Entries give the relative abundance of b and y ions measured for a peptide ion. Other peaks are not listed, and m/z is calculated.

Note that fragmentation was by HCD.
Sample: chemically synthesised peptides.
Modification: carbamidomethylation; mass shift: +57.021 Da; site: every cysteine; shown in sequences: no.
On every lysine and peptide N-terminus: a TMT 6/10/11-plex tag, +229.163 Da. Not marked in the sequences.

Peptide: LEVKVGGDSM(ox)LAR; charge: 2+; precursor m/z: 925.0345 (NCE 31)
175.119 28 y1+
246.156 5 y2+
343.254 15 b1+
359.240 6 y3+
472.297 23 b2+
506.276 2 y4+
571.365 12 b3+
593.308 58 y5+
628.884 8 b8++
639.856 6 y10++
672.400 4 b9++
689.390 13 y11++
753.911 7 y12++
765.356 3 y7+
802.460 5 b11++
822.377 12 y8+
837.979 8 b12++
921.446 10 y9+
928.623 18 b4+
1027.692 16 b5+
1084.713 7 b6+
1256.761 100 b8+
1278.704 6 y10+
1343.793 4 b9+
1377.772 6 y11+
1506.815 7 y12+
1674.950 6 b12+

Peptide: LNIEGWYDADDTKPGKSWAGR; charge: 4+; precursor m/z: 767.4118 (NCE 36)
175.119 15 y1+
232.140 3 y2+
303.178 5 y3+
343.254 20 b1+
457.297 35 b2+
467.277 1 y6++
482.298 5 y9+++
489.257 4 y4+
495.788 1 y7++
515.980 100 y10+++
544.314 36 y8++
554.323 63 y11+++
570.381 31 b3+
576.289 5 y5+
592.665 6 y12+++
616.344 78 y13+++
654.686 7 y14+++
699.424 43 b4+
709.041 19 y15+++
722.943 6 y9++
756.445 78 b5+
771.067 8 y16+++
773.467 32 y10++
790.074 15 y17+++
830.980 26 y11++
833.089 6 y18+++
860.130 1 b17+++
888.494 20 y12++
908.798 8 y20+++
922.156 1 b18+++
924.012 34 y13++
942.525 34 b6+
945.836 1 b19+++
964.843 17 b20+++
981.526 50 y14++
990.509 8 b13++
1063.058 36 y15++
1087.621 19 y8+
1105.588 6 b7+
1156.097 5 y16++
1184.608 16 y17++
1220.615 27 b8+
1249.129 9 y18++
1291.652 2 b9+
1305.671 2 y19++
1362.693 1 y20++
1406.679 12 b10+
1521.706 13 b11+

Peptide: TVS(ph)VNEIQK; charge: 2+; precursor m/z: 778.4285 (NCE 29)
331.218 98 b1+
376.276 95 y1+
430.286 100 b2+
504.334 73 y2+
597.285 6 b3+
617.418 67 y3+
746.461 29 y4+
810.396 10 b5+
860.504 57 y5+
939.439 12 b6+
959.572 52 y6+
1052.523 6 b7+
1126.571 11 y7+
1180.581 6 b8+

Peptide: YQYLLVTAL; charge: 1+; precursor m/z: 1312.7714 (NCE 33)
393.234 21 b1+
521.292 44 b2+
684.355 62 b3+
797.440 97 b4+
910.524 100 b5+
1009.592 50 b6+
1110.640 16 b7+
1181.677 4 b8+

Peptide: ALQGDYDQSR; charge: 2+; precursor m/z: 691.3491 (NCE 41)
175.119 44 y1+
262.151 11 y2+
301.207 68 b1+
390.210 100 y3+
414.291 40 b2+
505.237 6 y4+
542.350 24 b3+
599.371 9 b4+
668.300 63 y5+
714.398 67 b5+
783.327 4 y6+
840.348 13 y7+
877.462 7 b6+
968.407 8 y8+
992.489 29 b7+
1081.491 12 y9+
1120.547 3 b8+

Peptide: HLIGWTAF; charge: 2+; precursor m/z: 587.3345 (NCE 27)
166.086 33 y1+
237.123 39 y2+
325.713 8 b4++
338.171 15 y3+
367.229 10 b1+
418.753 48 b5++
469.276 100 b6++
480.313 13 b2+
504.795 54 b7++
593.397 48 b3+
650.419 36 b4+
836.498 43 b5+
937.546 25 b6+
1008.583 10 b7+

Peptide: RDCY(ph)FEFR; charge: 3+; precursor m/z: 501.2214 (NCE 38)
175.119 47 y1+
193.639 11 b1++
251.153 45 b2++
299.653 2 y4++
322.187 100 y2+
331.168 18 b3++
386.271 4 b1+
451.230 30 y3+
452.683 38 b4++
501.298 16 b2+
526.217 24 b5++
590.738 43 b6++
598.298 36 y4+
661.329 1 b3+
664.273 9 b7++
841.328 7 y5+
904.359 2 b4+
1001.359 7 y6+
1116.386 2 y7+
1180.470 1 b6+

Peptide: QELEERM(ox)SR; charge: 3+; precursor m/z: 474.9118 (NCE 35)
175.119 28 y1+
262.151 14 y2+
283.147 6 y4++
347.669 30 y5++
358.229 29 b1+
409.186 4 y3+
468.732 8 y7++
487.271 100 b2+
507.775 10 b6++
533.253 1 y8++
565.287 8 y4+
581.292 1 b7++
600.355 39 b3+
729.398 62 b4+
858.441 11 b5+